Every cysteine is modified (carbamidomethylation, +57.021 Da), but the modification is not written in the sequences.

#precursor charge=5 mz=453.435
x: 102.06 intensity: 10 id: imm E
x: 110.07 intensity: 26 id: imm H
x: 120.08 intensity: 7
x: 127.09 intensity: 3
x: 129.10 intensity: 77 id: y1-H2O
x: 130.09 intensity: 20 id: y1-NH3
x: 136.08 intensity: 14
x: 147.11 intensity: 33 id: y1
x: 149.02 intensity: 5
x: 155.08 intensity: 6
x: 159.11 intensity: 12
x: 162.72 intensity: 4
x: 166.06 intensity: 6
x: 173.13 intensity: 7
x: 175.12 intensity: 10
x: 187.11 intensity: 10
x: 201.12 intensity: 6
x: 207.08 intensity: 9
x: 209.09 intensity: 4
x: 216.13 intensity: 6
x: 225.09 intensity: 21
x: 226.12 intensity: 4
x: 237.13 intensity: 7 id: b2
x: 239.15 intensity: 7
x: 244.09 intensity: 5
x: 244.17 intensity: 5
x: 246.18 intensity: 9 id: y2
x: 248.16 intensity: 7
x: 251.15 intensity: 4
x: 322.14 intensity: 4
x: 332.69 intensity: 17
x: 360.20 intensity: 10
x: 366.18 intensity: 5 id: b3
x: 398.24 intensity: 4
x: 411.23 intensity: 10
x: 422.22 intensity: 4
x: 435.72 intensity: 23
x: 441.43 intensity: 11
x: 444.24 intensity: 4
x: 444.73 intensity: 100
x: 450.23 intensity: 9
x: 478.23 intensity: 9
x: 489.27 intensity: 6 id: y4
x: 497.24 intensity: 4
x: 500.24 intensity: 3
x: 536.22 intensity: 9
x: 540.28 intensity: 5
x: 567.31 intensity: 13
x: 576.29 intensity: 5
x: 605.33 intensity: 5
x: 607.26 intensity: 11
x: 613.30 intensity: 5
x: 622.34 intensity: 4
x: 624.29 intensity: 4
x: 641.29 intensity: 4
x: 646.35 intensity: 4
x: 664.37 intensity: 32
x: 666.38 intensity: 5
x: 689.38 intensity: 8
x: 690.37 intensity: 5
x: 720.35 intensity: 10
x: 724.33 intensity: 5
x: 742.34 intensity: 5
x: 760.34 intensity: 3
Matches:
  VHEMEKEHLNKVQTANEVK (90%)
Monoisotopic mass: 2262.1427 Da
Matched intensity: 27%
From protein: Kinesin-1 heavy chain (KIF5B, P33176)
Location: 680-698
Species: Homo sapiens
Residues the ladder does not order: V1-H2, M4-A15, N16-E17

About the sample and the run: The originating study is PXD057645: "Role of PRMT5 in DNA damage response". Sampled organism(s): Homo sapiens. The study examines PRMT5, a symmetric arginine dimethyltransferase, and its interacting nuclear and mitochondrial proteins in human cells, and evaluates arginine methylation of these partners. Recorded for this sample: treatment: untreated. The proteins had been digested by trypsin. Fragment spectra were generated by HCD and measured on Orbitrap Exploris 240.